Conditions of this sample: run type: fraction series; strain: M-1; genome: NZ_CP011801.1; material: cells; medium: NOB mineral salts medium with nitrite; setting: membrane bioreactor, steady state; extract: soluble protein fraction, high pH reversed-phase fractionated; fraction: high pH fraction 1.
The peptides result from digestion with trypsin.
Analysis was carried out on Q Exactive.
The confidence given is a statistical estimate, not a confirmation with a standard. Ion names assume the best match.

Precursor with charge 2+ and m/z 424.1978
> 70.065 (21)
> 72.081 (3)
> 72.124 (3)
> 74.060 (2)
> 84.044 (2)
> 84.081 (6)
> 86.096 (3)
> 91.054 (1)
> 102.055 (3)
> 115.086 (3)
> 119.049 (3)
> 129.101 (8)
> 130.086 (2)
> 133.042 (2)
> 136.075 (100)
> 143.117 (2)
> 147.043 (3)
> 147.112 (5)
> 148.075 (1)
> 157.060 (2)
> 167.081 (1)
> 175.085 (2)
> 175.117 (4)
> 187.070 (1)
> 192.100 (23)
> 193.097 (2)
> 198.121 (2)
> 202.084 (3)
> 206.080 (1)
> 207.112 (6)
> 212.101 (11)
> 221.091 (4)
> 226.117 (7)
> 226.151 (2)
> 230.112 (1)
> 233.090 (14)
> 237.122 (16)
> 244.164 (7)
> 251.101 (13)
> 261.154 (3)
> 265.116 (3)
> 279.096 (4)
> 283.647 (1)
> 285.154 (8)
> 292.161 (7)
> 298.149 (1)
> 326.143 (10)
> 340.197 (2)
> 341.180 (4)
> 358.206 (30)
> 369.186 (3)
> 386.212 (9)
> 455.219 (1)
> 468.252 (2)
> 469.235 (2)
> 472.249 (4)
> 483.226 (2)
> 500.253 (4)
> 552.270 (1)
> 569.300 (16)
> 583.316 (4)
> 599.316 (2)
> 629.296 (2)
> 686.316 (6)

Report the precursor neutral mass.
Take the m/z, subtract 1.00728, multiply what remains by 2, and you get 846.381 Da.

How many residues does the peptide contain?
The peptide has 7 residues.

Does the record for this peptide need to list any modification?
No reportable modification.

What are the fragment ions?
immonium P at 70.065 | immonium K-NH3 at 84.081 | y1-H2O at 129.101 | y1-NH3 at 130.086 | immonium Y at 136.075 | y1 at 147.112 | internal-PN at 212.101 | y2-H2O at 226.151 | y2 at 244.164 | a2 at 251.101 | b2 at 279.096 | y5++ at 285.154 | internal-PNN at 326.143 | y3-H2O at 340.197 | y3-NH3 at 341.180 | y3 at 358.206 | y4-NH3 at 455.219 | y4 at 472.249 | y5-NH3 at 552.270 | y5 at 569.300

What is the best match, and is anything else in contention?
- YDPNNPK - 0.99

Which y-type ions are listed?
y1, y2, y3, y4 and y5.

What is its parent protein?
Transketolase (Tktl, A0A0K2GG43), residues 57 to 63.

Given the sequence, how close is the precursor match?
Calculation gives m/z 424.2009, hence an error of -7.2 ppm.

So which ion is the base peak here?
The ion immonium Y gives the peak at m/z 136.075; it corresponds to the immonium ion of tyrosine.